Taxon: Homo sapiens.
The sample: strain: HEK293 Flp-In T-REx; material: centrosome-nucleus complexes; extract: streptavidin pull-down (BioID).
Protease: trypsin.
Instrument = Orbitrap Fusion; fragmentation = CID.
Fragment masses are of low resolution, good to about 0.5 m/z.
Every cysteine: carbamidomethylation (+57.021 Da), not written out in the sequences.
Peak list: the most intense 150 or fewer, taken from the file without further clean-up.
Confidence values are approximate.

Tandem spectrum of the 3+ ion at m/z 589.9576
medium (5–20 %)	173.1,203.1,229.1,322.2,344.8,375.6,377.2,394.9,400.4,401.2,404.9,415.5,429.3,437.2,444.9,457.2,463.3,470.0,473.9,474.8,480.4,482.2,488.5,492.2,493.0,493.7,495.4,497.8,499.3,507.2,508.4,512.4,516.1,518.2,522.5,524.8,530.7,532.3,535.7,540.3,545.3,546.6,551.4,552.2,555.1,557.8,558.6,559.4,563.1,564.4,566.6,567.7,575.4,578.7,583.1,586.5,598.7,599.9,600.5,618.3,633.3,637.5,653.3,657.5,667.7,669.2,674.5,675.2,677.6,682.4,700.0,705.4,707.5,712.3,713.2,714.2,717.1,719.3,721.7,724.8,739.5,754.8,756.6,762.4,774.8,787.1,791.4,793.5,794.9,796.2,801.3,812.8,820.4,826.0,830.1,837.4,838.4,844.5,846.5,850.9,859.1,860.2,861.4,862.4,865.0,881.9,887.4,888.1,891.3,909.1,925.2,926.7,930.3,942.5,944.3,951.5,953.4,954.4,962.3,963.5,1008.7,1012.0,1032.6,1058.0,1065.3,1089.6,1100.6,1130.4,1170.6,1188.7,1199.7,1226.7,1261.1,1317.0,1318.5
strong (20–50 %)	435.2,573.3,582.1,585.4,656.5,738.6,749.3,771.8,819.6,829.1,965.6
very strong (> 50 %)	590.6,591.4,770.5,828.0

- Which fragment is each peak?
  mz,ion
770.5,y12++
828.0,y13++
656.5,y10++
435.2,y3
712.3,y5
229.1,b2
598.7,y9++
457.2,b4
942.5,b8
322.2,y2
1170.6,b10

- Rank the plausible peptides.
  LDDLDKELNNYIM(ox)R
Probability correct: 99%

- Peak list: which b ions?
  b2, b4, b8 and b10.

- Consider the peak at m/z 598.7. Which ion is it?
  That's y9++ at m/z 598.7, in other words the last 9 residues (KELNNYIMR), charge 2+.

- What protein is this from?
  Nucleolar protein 58 (NOP58, Q9Y2X3), residues 169 to 182.

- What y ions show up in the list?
  y2, y3, y5, y9, y10, y12 and y13.